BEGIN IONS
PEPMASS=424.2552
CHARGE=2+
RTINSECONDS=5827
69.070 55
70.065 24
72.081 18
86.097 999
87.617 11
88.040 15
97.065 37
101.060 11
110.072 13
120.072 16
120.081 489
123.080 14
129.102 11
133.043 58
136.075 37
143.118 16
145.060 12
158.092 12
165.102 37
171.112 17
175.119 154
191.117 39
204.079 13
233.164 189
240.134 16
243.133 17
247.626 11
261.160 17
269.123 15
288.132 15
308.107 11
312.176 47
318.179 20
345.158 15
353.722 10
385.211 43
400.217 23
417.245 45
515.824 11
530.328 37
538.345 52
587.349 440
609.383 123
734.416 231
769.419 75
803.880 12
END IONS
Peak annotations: y1 +R = 175.119, y3 +LE = 417.245, y4 +L = 530.328, y5 +G = 587.349, y6 +F = 734.416, b2 +IF = 261.160, b3 +G = 318.179, y1-17 = 158.092, y3-17 = 400.217, a2 = 233.164, GL-28 internal = 143.118, GL internal = 171.112, LE internal = 243.133, imm. L/I = 86.097, imm. F = 120.081
Interpretation: IFGLLER
Confidence: fairly high
Molecular formula: C40H66N10O10
Calculated mass: 846.4963 Da
Backbone bonds with an ion: 5 of 6
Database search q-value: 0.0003
Precursor neutral mass: 846.496 Da
Stretches of unproven order: L5-E6

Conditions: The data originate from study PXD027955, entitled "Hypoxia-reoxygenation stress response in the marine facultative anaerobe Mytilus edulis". Biological source: Mytilus edulis. Protease for the digest: trypsin. The instrument used was Q Exactive.